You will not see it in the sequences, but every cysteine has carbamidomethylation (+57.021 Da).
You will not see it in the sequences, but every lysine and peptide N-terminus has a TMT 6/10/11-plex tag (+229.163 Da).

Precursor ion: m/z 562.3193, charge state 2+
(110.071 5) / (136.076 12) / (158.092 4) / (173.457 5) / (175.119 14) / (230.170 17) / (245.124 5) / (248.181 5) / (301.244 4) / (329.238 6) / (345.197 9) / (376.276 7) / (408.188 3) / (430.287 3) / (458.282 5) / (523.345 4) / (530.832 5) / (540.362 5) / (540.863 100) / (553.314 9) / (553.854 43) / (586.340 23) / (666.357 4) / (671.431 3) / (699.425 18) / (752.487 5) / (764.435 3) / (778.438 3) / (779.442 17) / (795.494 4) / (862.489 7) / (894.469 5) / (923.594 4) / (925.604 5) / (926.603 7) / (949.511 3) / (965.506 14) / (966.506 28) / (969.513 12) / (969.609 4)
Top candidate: DLQIYSR (secure, 99%)
Precursor mass error: +0.4 ppm
Taxon: Homo sapiens
Observed mass: 1122.624 Da
Peak labels:
136.076 → Imm-Y
158.092 → y1-NH3
175.119 → y1
230.170 → tag ion
245.124 → y2-NH3
345.197 → b1
408.188 → y3-NH3
430.287 → a2
458.282 → b2
553.314 → precursor-H2O++
586.340 → b3
666.357 → y5
671.431 → a4
699.425 → b4
779.442 → y6
862.489 → b5
949.511 → b6

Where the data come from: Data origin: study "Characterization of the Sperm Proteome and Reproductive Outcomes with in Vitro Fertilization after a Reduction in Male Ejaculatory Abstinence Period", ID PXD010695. Source organism: Homo sapiens. Recorded for this sample: material: sperm from semen; clinical group: normal. Digestion protease: trypsin. For these measurements the instrument was Orbitrap Fusion and fragmentation was done by HCD.